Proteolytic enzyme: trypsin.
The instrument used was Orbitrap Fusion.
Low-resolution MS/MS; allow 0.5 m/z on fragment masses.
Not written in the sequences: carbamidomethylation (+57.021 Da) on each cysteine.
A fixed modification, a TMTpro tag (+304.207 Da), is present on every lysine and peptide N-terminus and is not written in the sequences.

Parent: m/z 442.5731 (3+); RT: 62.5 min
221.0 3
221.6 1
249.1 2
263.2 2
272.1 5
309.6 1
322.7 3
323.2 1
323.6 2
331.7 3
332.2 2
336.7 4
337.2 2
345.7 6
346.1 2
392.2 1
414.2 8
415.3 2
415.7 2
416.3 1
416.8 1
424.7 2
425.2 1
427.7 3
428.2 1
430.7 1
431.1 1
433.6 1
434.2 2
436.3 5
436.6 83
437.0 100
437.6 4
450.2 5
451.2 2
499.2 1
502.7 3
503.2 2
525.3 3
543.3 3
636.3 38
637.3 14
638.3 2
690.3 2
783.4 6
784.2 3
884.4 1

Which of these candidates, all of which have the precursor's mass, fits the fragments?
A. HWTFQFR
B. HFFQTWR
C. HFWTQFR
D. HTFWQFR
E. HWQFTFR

D. The b and y ion matches total 5 for A, 2 for B, 5 for C, 12 for D and 4 for E.

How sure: high
Identified fragments:
precursor-18^3	437.0
y_4	636.3
y_4 iso1	637.3
a_1	414.2
y_5	783.4
b_3^2	345.7
y_3	450.2
b_2-18	525.3
b_2	543.3
b_5^2	502.7
y_5 iso1	784.2
y_3 iso1	451.2
y_6	884.4